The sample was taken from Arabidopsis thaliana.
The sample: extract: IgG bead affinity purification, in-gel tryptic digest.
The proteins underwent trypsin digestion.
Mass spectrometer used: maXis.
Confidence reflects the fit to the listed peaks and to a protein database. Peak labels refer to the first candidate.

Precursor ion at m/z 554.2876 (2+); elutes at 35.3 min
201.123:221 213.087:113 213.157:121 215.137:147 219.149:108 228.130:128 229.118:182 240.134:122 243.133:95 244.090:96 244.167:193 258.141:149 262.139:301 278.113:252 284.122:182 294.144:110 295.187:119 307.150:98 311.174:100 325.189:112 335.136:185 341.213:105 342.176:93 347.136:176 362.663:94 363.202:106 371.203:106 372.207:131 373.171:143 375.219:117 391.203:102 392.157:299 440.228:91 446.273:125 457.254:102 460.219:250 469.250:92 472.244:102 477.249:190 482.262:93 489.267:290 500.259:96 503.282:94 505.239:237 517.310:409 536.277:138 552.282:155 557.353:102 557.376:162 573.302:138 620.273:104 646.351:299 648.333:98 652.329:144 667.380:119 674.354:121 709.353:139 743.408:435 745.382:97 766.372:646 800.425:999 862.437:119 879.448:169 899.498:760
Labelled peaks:
y2 262.14
y3 375.22
y4 489.27
y5 652.33
y6 709.35
y7 766.37
y8 879.45
y8++ 440.23
b2 229.12
y4-NH3 472.24
y8-NH3 862.44
a2 201.12
int. GGY 278.11
int. GYN 335.14
int. GGYN 392.16
Peptide call: EVLGGYNIDK 0.99
PTMs: none | Formula: C49H78N12O17 | Matched intensity: 28% | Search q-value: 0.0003 | Precursor neutral mass: 1106.561 Da | Order not fixed by the main ion series: E1-V2, D9-K10